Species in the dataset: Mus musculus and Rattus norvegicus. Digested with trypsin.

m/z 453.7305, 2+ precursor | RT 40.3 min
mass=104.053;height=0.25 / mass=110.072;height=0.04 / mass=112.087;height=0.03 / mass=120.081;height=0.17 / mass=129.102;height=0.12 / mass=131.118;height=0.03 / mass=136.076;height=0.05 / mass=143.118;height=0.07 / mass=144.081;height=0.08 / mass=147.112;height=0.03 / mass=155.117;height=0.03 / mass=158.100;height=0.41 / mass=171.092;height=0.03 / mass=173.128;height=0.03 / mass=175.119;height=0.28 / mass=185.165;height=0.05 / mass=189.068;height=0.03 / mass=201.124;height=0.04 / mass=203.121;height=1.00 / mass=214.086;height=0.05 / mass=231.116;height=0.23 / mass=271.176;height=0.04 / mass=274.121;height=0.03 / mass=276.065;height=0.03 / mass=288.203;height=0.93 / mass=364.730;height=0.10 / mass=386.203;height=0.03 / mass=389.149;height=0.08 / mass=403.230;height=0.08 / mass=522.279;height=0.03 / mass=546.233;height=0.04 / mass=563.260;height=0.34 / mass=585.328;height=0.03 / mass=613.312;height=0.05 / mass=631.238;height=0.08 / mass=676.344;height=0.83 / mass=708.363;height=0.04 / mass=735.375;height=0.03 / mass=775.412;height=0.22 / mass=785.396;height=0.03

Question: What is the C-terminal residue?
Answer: The residue is arginine (R).

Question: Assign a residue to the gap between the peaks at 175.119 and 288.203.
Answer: The interval measures 113.084 and matches leucine or isoleucine (L/I), residue mass 113.084.

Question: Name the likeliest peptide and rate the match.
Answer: MVIC[Carbamidomethyl]DIR
Confidence in the match: 0.99
Other candidates: none

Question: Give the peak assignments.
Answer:
* 104.05 = imm M
* 112.09 = imm R-NH3
* 175.12 = y1
* 203.12 = a2
* 231.12 = b2
* 271.18 = y2-NH3
* 274.12 = int IC[Carbamidomethyl]
* 276.07 = int C[Carbamidomethyl]D
* 288.20 = y2
* 386.20 = y3-NH3
* 389.15 = int IC[Carbamidomethyl]D
* 403.23 = y3
* 546.23 = y4-NH3
* 563.26 = y4
* 676.34 = y5
* 775.41 = y6

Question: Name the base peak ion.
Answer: The peak at m/z 203.121 is assigned to a2, which represents the first 2 residues (MV), charge 1+, minus CO.

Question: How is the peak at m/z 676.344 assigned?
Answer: The ion y5 accounts for m/z 676.344: the last 5 residues (ICDIR), charge 1+.